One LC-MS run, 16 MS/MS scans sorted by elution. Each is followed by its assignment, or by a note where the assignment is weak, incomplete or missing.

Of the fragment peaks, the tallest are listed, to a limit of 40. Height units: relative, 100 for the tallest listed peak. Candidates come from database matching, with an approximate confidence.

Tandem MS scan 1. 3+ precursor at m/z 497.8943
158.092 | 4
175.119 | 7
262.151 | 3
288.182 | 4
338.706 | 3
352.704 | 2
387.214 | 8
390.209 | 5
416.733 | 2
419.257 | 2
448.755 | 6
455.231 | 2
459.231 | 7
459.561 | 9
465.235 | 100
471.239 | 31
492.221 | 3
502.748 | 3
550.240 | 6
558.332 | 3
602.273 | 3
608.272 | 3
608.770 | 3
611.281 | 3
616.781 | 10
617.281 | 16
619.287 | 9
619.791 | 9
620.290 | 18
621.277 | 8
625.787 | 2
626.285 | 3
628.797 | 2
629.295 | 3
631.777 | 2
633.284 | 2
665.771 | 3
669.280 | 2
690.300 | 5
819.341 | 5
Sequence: [TMTpro]-NRES[Phospho]AC[Carbamidomethyl]QSR [99%]
Chemical formula: C48[13C]7H96N19[15N]2O23PS
Explained intensity: 52%
Measured neutral mass: 1490.661 Da
Order taken from the database: none
Matched peaks:
| m/z | ion |
|---|---|
| 158.092 | y1-NH3 |
| 175.119 | y1 |
| 262.151 | y2 |
| 288.182 | b2^2 |
| 352.704 | b3^2 |
| 387.214 | b4-H3PO4^2 |
| 390.209 | y3 |
| 419.257 | b1 |
| 465.235 | parent-H3PO4^3 |
| 492.221 | parent-NH3^3 |
| 502.748 | b6-H3PO4^2 |
| 550.240 | y4 |
| 558.332 | b2-NH3 |
| 621.277 | y5 |
| 690.300 | y6-H3PO4 |
| 819.341 | y7-H3PO4 |

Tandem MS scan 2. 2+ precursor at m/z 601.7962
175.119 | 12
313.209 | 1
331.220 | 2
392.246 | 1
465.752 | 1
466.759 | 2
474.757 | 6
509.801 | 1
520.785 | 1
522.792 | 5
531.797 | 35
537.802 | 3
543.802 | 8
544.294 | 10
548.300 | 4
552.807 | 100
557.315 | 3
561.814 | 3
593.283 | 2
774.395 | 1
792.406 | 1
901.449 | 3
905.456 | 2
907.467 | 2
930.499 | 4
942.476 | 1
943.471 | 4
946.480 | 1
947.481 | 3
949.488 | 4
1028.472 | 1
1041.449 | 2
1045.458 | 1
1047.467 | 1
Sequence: [TMTpro]-SSS[Phospho]PERR [80%] / [TMTpro]-SS[Phospho]SPERR [15%]
Positional isomers that this scan does not fully resolve.
Measured neutral mass: 1201.578 Da
Matched peaks under the best match:
| m/z | ion |
|---|---|
| 175.119 | y1 |
| 313.209 | y2-H2O |
| 331.220 | y2 |
| 392.246 | b1 |
| 465.752 | b6-H3PO4^2 |
| 548.300 | b3-H3PO4 |
| 552.807 | parent-H3PO4^2 |
| 557.315 | y4 |
| 593.283 | parent-NH3^2 |
| 774.395 | b5-H3PO4 |
| 930.499 | b6-H3PO4 |
| 1028.472 | b6 |

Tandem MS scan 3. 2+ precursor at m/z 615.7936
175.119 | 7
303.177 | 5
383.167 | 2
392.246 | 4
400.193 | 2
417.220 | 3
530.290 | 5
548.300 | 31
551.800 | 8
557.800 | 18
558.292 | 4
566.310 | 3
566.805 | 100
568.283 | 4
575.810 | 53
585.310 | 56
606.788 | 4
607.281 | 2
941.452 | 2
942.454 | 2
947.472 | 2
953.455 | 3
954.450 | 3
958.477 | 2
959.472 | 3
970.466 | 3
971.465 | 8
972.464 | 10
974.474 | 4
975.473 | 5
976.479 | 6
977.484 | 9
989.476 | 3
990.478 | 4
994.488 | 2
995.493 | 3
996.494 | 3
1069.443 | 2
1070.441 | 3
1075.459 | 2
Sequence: [TMTpro]-SSS[Phospho]PANQR [90%] / [TMTpro]-SS[Phospho]SPANQR [10%]
Positional isomers that this scan does not fully resolve.
Chemical formula: C40[13C]7H81N14[15N]2O20P
Explained intensity: 55%
Measured neutral mass: 1229.573 Da
Order taken from the database: S2-S3, P4-A5
Matched peaks under the best match:
| m/z | ion |
|---|---|
| 175.119 | y1 |
| 303.177 | y2 |
| 392.246 | b1 |
| 400.193 | y3-NH3 |
| 417.220 | y3 |
| 548.300 | b3-H3PO4 |
| 566.805 | parent-H3PO4^2 |
| 568.283 | y5-NH3 |
| 585.310 | y5 |
| 606.788 | parent-H2O^2 |
| 607.281 | parent-NH3^2 |

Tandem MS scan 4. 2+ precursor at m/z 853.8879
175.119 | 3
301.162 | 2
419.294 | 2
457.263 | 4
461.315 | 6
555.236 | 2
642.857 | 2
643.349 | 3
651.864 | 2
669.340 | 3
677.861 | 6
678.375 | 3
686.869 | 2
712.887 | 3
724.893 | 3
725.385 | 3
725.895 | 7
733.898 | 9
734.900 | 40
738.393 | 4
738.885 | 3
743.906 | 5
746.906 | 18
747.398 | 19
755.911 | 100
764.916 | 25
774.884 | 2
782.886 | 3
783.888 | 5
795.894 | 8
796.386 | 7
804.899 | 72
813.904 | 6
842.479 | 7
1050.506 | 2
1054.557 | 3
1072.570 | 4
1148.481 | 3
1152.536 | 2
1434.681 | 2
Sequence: [TMTpro]-RPNTS[Phospho]PDRGS[Phospho]R [90%] / [TMTpro]-RPNT[Phospho]SPDRGS[Phospho]R [10%]
Positional isomers that this scan does not fully resolve.
Chemical formula: C56[13C]7H110N22[15N]2O27P2
Explained intensity: 27%
Measured neutral mass: 1705.761 Da
Order taken from the database: P2-D7, R8-S10
Matched peaks under the best match:
| m/z | ion |
|---|---|
| 175.119 | y1 |
| 301.162 | y3-H3PO4 |
| 457.263 | y4-H3PO4 |
| 461.315 | b1 |
| 555.236 | y4 |
| 669.340 | y6-H3PO4 |
| 804.899 | parent-H3PO4^2 |
| 842.479 | b5-H3PO4 |
| 1054.557 | b7-H3PO4 |
| 1148.481 | y10-H3PO4 |
| 1152.536 | b7 |
| 1434.681 | b10-H3PO4 |

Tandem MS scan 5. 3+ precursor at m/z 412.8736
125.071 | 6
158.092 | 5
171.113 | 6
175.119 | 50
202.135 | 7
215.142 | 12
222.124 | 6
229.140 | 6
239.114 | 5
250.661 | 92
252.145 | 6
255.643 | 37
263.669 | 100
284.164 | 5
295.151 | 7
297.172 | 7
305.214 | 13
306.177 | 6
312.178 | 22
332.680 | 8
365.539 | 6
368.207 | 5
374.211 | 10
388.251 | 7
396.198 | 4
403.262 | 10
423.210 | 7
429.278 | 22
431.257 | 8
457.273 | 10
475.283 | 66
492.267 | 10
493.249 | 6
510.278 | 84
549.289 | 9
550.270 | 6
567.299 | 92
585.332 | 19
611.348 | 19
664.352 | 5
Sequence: [TMTpro]-TS[Phospho]PGPTHR [55%] / [TMTpro]-T[Phospho]SPGPTHR [45%]
Positional isomers that this scan does not fully resolve.
Measured neutral mass: 1235.599 Da
Matched peaks under the best match:
| m/z | ion |
|---|---|
| 158.092 | y1-NH3 |
| 175.119 | y1 |
| 222.124 | y6^3 |
| 239.114 | int(TH) |
| 255.643 | y4^2 |
| 295.151 | y2-NH3 |
| 305.214 | intact tag |
| 312.178 | y2 |
| 332.680 | y6^2 |
| 396.198 | y3-NH3 |
| 475.283 | b2-H3PO4 |
| 492.267 | y4-H2O |
| 493.249 | y4-NH3 |
| 510.278 | y4 |
| 549.289 | y5-H2O |
| 550.270 | y5-NH3 |
| 567.299 | y5 |
| 664.352 | y6 |

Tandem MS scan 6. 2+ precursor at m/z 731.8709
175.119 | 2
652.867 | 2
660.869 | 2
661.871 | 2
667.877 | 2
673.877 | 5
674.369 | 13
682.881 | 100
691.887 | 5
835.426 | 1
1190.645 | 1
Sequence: [TMTpro]-S[Phospho]RSTNTAVSR [55%]
Measured neutral mass: 1461.727 Da
Matched peaks:
| m/z | ion |
|---|---|
| 175.119 | y1 |
| 682.881 | parent-H3PO4^2 |
| 835.426 | y8 |
| 1190.645 | b9-H3PO4 |

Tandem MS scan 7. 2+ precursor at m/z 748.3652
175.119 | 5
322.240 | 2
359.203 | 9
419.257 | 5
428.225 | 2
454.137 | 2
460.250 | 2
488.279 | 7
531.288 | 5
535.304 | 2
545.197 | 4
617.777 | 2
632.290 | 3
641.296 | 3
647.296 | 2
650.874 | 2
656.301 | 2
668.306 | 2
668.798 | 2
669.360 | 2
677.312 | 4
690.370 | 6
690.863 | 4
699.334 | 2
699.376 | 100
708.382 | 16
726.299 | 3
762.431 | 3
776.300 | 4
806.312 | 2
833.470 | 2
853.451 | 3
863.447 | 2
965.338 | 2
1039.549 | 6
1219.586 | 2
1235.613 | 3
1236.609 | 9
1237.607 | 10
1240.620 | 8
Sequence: [TMTpro]-TEVQAHS[Phospho]PSR [99%]
Chemical formula: C53[13C]7H100N17[15N]2O23P
Explained intensity: 51%
Measured neutral mass: 1494.716 Da
Order taken from the database: T1-E2, V3-Q4, H6-S7, P8-S9
Matched peaks:
| m/z | ion |
|---|---|
| 175.119 | y1 |
| 359.203 | y3 |
| 428.225 | y4-H3PO4 |
| 535.304 | b2 |
| 699.376 | parent-H3PO4^2 |
| 762.431 | b4 |
| 833.470 | b5 |
| 863.447 | y8-H3PO4 |
| 1039.549 | b7-H3PO4 |

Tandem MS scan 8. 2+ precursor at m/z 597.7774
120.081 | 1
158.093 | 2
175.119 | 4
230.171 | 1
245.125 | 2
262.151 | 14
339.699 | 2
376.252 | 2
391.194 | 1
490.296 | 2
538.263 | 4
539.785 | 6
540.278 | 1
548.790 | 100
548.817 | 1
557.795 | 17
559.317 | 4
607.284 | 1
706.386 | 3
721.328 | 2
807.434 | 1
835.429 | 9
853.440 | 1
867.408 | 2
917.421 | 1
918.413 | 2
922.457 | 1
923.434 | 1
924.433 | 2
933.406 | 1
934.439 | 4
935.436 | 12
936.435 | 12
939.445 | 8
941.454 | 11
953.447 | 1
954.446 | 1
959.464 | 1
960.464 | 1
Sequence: [TMTpro]-ANS[Phospho]FESR [99%]
Chemical formula: C41[13C]7H77N12[15N]2O19P
Explained intensity: 62%
Measured neutral mass: 1193.540 Da
Order taken from the database: none
Matched peaks:
| m/z | ion |
|---|---|
| 120.081 | imm F |
| 158.093 | y1-NH3 |
| 175.119 | y1 |
| 245.125 | y2-NH3 |
| 262.151 | y2 |
| 376.252 | b1 |
| 391.194 | y3 |
| 490.296 | b2 |
| 538.263 | y4 |
| 548.790 | parent-H3PO4^2 |
| 559.317 | b3-H3PO4 |
| 607.284 | y5-H3PO4 |
| 706.386 | b4-H3PO4 |
| 721.328 | y6-H3PO4 |
| 835.429 | b5-H3PO4 |
| 922.457 | b6-H3PO4 |
| 933.406 | b5 |

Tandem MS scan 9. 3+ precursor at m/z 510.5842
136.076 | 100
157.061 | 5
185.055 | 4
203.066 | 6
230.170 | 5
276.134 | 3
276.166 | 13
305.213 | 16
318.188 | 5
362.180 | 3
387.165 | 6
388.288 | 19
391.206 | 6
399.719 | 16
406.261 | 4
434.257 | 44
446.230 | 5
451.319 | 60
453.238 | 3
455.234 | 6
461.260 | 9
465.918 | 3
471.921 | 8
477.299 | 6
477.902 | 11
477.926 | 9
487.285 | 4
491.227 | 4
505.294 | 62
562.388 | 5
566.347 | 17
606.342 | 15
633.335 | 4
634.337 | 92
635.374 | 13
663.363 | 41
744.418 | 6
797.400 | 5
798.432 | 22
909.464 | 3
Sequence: [TMTpro]-EAEYS[Phospho]DK[TMTpro] [99%]
Chemical formula: C51[13C]14H103N10[15N]4O25P
Explained intensity: 73%
Measured neutral mass: 1528.731 Da
Order taken from the database: none
Matched peaks:
| m/z | ion |
|---|---|
| 136.076 | imm Y |
| 305.213 | intact tag |
| 318.188 | y3-H3PO4^2 |
| 399.719 | y4-H3PO4^2 |
| 406.261 | a1 |
| 434.257 | b1 |
| 451.319 | y1 |
| 477.299 | a2 |
| 477.926 | parent-H3PO4^3 |
| 487.285 | b2-H2O |
| 505.294 | b2 |
| 566.347 | y2 |
| 606.342 | a3 |
| 634.337 | b3 |
| 635.374 | y3-H3PO4 |
| 797.400 | b4 |
| 798.432 | y4-H3PO4 |

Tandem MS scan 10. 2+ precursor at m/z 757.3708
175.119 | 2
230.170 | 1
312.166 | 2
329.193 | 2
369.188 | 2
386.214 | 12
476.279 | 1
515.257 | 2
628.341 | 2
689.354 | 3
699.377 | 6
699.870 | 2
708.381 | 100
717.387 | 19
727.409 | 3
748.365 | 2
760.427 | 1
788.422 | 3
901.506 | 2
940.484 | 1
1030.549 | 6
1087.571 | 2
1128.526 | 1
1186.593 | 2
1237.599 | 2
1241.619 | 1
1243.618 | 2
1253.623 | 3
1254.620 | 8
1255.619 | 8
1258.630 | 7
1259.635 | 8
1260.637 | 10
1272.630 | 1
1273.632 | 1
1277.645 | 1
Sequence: [TMTpro]-GNS[Phospho]GSVLEGPGR [50%] / [TMTpro]-GNSGS[Phospho]VLEGPGR [50%]
Positional isomers that this scan does not fully resolve.
Measured neutral mass: 1512.727 Da
Matched peaks under the best match:
| m/z | ion |
|---|---|
| 175.119 | y1 |
| 312.166 | y3-NH3 |
| 329.193 | y3 |
| 369.188 | y4-NH3 |
| 386.214 | y4 |
| 476.279 | b2 |
| 515.257 | y5 |
| 628.341 | y6 |
| 689.354 | b5-H3PO4 |
| 708.381 | parent-H3PO4^2 |
| 727.409 | y7 |
| 748.365 | parent-H2O^2 |
| 788.422 | b6-H3PO4 |
| 901.506 | b7-H3PO4 |
| 940.484 | y10-H3PO4 |
| 1030.549 | b8-H3PO4 |
| 1087.571 | b9-H3PO4 |
| 1128.526 | b8 |

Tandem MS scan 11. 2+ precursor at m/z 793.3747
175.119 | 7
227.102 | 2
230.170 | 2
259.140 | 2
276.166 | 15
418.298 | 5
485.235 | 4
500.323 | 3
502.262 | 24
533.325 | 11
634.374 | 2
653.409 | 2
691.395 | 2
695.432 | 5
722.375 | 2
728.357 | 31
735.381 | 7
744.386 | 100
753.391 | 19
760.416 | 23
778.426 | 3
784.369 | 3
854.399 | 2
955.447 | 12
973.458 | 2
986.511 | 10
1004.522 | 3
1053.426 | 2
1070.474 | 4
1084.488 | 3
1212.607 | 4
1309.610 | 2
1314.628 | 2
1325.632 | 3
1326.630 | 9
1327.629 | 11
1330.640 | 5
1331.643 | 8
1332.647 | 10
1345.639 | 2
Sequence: [TMTpro]-LDTGS[Phospho]PEPETR [99%]
Chemical formula: C57[13C]7H106N15[15N]2O27P
Explained intensity: 73%
Measured neutral mass: 1584.735 Da
Order taken from the database: P8-E9
Matched peaks:
| m/z | ion |
|---|---|
| 175.119 | y1 |
| 227.102 | int(PE) |
| 259.140 | y2-NH3 |
| 276.166 | y2 |
| 418.298 | b1 |
| 485.235 | y4-NH3 |
| 502.262 | y4 |
| 533.325 | b2 |
| 634.374 | b3 |
| 691.395 | b4 |
| 728.357 | y6 |
| 744.386 | parent-H3PO4^2 |
| 760.416 | b5-H3PO4 |
| 784.369 | parent-H2O^2 |
| 854.399 | y8-H3PO4 |
| 955.447 | b6 |
| 986.511 | b7-H3PO4 |
| 1053.426 | y9 |
| 1070.474 | y10-H3PO4 |
| 1084.488 | b7 |
| 1212.607 | b9-H3PO4 |

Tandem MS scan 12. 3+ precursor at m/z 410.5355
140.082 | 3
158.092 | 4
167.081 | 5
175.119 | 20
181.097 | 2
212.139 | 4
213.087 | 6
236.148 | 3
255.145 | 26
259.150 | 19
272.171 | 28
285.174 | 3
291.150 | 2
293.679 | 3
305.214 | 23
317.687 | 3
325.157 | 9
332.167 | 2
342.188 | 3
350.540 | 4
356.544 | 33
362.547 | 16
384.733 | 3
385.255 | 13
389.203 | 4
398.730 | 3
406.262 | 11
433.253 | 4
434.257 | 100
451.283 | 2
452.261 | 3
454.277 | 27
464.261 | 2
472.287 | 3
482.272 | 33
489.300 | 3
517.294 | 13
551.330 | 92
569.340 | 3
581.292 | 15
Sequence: [TMTpro]-EM[Oxidation]PS[Phospho]LPR [99%]
Chemical formula: C43[13C]7H86N11[15N]2O18PS
Explained intensity: 69%
Measured neutral mass: 1228.585 Da
Order taken from the database: P3-S4
Matched peaks:
| m/z | ion |
|---|---|
| 158.092 | y1-NH3 |
| 175.119 | y1 |
| 255.145 | y2-NH3 |
| 272.171 | y2 |
| 305.214 | intact tag |
| 325.157 | y5^2 |
| 385.255 | y3 |
| 389.203 | parent-CH4SO^3 |
| 406.262 | a1 |
| 434.257 | b1 |
| 454.277 | y4-H3PO4 |
| 517.294 | b2-CH4SO |
| 551.330 | y5-H3PO4 |
| 581.292 | b2 |

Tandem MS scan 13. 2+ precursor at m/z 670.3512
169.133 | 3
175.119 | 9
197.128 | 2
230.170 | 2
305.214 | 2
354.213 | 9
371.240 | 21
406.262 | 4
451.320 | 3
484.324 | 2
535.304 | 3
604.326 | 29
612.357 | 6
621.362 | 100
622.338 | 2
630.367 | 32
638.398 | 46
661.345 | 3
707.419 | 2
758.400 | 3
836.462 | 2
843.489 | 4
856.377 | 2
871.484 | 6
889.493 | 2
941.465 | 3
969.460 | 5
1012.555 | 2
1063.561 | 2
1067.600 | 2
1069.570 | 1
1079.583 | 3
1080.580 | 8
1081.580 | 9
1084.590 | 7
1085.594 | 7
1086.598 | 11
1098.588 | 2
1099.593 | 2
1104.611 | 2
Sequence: [TMTpro]-TES[Phospho]PGIPVR [99%]
Chemical formula: C49[13C]7H96N13[15N]2O20P
Explained intensity: 71%
Measured neutral mass: 1338.688 Da
Order taken from the database: P4-G5, P7-V8
Matched peaks:
| m/z | ion |
|---|---|
| 169.133 | int(PV-CO) |
| 175.119 | y1 |
| 197.128 | int(PV) |
| 305.214 | intact tag |
| 354.213 | y3-NH3 |
| 371.240 | y3 |
| 406.262 | b1 |
| 484.324 | y4 |
| 535.304 | b2 |
| 604.326 | b3-H3PO4 |
| 621.362 | parent-H3PO4^2 |
| 638.398 | y6 |
| 661.345 | parent-H2O^2 |
| 707.419 | y7-H3PO4 |
| 758.400 | b5-H3PO4 |
| 836.462 | y8-H3PO4 |
| 856.377 | b5 |
| 871.484 | b6-H3PO4 |
| 941.465 | a6 |
| 969.460 | b6 |
| 1067.600 | b8-H3PO4 |

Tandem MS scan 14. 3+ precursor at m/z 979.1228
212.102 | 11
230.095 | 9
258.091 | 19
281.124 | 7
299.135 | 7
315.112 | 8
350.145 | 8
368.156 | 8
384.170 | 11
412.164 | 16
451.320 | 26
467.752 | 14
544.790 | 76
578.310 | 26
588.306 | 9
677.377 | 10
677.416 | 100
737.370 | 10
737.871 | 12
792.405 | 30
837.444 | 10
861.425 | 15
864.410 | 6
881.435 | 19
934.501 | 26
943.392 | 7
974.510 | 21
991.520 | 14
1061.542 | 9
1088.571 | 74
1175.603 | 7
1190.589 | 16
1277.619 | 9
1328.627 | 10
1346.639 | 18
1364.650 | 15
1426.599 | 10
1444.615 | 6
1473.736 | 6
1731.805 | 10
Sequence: [TMTpro]-SADVDS[Phospho]LSESSPNSSPGPC[Carbamidomethyl]PEK[TMTpro] [80%] / [TMTpro]-SADVDSLS[Phospho]ESSPNSSPGPC[Carbamidomethyl]PEK[TMTpro] [15%]
Positional isomers that this scan does not fully resolve.
Measured neutral mass: 2934.347 Da
Matched peaks under the best match:
| m/z | ion |
|---|---|
| 212.102 | int(PN) |
| 230.095 | int(PC[Carbamidomethyl]-CO) |
| 258.091 | int(PC[Carbamidomethyl]) |
| 281.124 | int(SPN-H2O) |
| 299.135 | int(SPN) |
| 315.112 | int(GPC[Carbamidomethyl]) |
| 412.164 | int(PGPC[Carbamidomethyl]) |
| 451.320 | y1 |
| 467.752 | y5^2 |
| 544.790 | y7^2 |
| 578.310 | b3 |
| 588.306 | y8^2 |
| 677.377 | b4 |
| 677.416 | y3 |
| 737.370 | y11^2 |
| 737.871 | y11^2 13C |
| 792.405 | b5 |
| 837.444 | y4 |
| 861.425 | b6-H3PO4 |
| 934.501 | y5 |
| 974.510 | b7-H3PO4 |
| 991.520 | y6 |
| 1061.542 | b8-H3PO4 |
| 1088.571 | y7 |
| 1175.603 | y8 |
| 1190.589 | b9-H3PO4 |
| 1277.619 | b10-H3PO4 |
| 1364.650 | b11-H3PO4 |
| 1444.615 | b11-H2O |
| 1473.736 | y11 |

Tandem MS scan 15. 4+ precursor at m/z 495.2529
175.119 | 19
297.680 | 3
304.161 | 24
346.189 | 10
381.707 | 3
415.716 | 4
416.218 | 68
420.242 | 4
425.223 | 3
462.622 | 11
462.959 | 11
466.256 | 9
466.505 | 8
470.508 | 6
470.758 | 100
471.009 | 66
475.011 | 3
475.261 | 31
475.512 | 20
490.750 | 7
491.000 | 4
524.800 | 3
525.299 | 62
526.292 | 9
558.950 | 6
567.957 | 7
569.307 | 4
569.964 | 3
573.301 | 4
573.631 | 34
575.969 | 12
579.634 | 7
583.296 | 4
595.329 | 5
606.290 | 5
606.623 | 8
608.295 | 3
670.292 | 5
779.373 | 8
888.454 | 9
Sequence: [TMTpro]-DRDAS[Phospho]PSK[TMTpro]EER [99%]
Chemical formula: C66[13C]14H135N20[15N]4O31P
Explained intensity: 62%
Measured neutral mass: 1976.982 Da
Order taken from the database: R2-D3, P6-E9
Matched peaks:
| m/z | ion |
|---|---|
| 175.119 | y1 |
| 304.161 | y2 |
| 346.189 | b3^2 |
| 381.707 | b4^2 |
| 416.218 | b5-H3PO4^2 |
| 420.242 | b1 |
| 470.758 | parent-H3PO4^4 |
| 471.009 | parent-H3PO4^4 13C |
| 490.750 | parent-H2O^4 |
| 491.000 | parent-NH3^4 |
| 525.299 | y6^2 |
| 558.950 | b9^3 |
| 595.329 | y8-H3PO4^2 |

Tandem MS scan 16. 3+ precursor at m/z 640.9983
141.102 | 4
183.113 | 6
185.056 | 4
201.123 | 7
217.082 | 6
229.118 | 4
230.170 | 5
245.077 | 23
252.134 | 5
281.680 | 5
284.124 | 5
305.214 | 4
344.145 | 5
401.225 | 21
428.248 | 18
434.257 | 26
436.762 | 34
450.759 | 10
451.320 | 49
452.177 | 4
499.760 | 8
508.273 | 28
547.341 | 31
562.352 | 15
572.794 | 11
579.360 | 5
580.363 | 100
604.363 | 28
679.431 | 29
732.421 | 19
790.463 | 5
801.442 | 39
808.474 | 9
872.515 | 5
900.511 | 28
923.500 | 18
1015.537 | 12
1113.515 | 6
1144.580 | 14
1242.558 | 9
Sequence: [TMTpro]-EIGQS[Phospho]VDEVEK[TMTpro] [99%]
Chemical formula: C67[13C]14H136N15[15N]4O31P
Explained intensity: 74%
Measured neutral mass: 1919.973 Da
Order taken from the database: S5-V6
Matched peaks:
| m/z | ion |
|---|---|
| 201.123 | int(EV-CO) |
| 217.082 | int(DE-CO) |
| 229.118 | int(EV) |
| 245.077 | int(DE) |
| 281.680 | y2-H2O^2 |
| 305.214 | intact tag |
| 344.145 | int(VDE) |
| 434.257 | b1 |
| 451.320 | y1 |
| 547.341 | b2 |
| 562.352 | y2-H2O |
| 580.363 | y2 |
| 604.363 | b3 |
| 679.431 | y3 |
| 732.421 | b4 |
| 790.463 | y4-H2O |
| 801.442 | b5-H3PO4 |
| 808.474 | y4 |
| 900.511 | b6-H3PO4 |
| 923.500 | y5 |
| 1015.537 | b7-H3PO4 |
| 1113.515 | b7 |
| 1144.580 | b8-H3PO4 |
| 1242.558 | b8 |

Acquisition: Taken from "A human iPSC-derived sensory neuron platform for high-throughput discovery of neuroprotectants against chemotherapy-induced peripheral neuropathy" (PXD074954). The sample was prepared from Homo sapiens. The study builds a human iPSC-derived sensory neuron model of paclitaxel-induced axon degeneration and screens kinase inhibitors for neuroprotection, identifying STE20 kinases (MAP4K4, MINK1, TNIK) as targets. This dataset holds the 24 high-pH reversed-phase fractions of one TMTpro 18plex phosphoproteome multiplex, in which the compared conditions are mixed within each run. Recorded for this sample: run type: fraction series; extract: Fe-NTA phosphopeptide enrichment; fraction: 19. Peptides were generated by digestion with trypsin. Fragmentation by HCD; spectra measured on Orbitrap Ascend.